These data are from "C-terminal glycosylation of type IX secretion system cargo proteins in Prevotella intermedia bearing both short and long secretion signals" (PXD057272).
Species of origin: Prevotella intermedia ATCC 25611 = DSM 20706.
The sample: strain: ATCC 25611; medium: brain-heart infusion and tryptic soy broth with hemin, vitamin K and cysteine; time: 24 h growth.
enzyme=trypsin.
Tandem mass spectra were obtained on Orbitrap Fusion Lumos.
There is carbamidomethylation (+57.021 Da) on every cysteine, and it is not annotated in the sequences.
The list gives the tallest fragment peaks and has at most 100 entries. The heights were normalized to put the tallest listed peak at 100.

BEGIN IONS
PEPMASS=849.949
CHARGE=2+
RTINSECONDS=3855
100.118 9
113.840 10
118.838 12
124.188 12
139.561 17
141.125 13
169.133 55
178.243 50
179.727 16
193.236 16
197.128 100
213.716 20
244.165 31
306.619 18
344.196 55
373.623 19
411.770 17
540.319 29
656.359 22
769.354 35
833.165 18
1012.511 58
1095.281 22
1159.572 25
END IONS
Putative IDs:
  [Delta:H(2)C(2)]-LGFPVFPLEWQDPK - 40%
  other - 60%
Matched peaks: a2 = 169.133, b2 = 197.128, y2 = 244.165, b3 = 344.196, b5 = 540.319, internal PLEWQD = 769.354, y8 = 1012.511, y9 = 1159.572